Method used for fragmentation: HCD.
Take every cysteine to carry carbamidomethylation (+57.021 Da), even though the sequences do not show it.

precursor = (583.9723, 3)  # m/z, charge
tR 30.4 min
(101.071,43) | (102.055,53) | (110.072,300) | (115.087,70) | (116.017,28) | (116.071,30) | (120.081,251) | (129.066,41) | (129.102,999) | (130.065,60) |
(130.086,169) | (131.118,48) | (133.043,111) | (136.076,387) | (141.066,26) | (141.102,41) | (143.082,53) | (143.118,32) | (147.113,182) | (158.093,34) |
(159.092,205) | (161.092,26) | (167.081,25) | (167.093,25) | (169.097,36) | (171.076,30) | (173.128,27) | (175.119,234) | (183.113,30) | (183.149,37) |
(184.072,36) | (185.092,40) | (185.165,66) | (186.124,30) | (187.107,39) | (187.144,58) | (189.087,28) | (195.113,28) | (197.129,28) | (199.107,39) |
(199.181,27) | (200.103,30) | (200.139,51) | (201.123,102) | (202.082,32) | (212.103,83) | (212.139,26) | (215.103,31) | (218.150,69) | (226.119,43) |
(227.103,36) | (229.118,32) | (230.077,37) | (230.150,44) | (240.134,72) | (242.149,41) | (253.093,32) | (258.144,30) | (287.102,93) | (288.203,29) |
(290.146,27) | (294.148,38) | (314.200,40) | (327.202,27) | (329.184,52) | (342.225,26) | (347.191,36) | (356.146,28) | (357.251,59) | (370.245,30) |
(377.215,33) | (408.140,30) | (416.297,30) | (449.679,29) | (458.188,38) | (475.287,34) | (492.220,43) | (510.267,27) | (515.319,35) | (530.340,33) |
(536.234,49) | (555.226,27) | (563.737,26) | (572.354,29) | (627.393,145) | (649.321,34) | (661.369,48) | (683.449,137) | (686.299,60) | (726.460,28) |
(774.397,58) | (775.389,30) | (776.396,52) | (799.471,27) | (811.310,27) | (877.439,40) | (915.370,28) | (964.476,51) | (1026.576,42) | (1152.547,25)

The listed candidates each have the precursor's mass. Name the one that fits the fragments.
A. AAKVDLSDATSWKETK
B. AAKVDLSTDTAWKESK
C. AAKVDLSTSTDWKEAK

C, sequence AAKVDLSTSTDWKEAK.

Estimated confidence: high, 99%
Peak labels: 102.055 [imm E]; 115.087 [a2]; 129.102 [y1-H2O]; 130.086 [y1-NH3]; 143.082 [b2]; 147.113 [y1]; 159.092 [imm W]; 200.139 [y2-H2O]; 201.123 [y2-NH3]; 218.150 [y2]; 329.184 [y3-H2O]; 347.191 [y3]; 370.245 [b4]; 475.287 [y4]; 661.369 [y5]; 776.396 [y6]; 877.439 [y7]; 964.476 [y8]; 1152.547 [y10]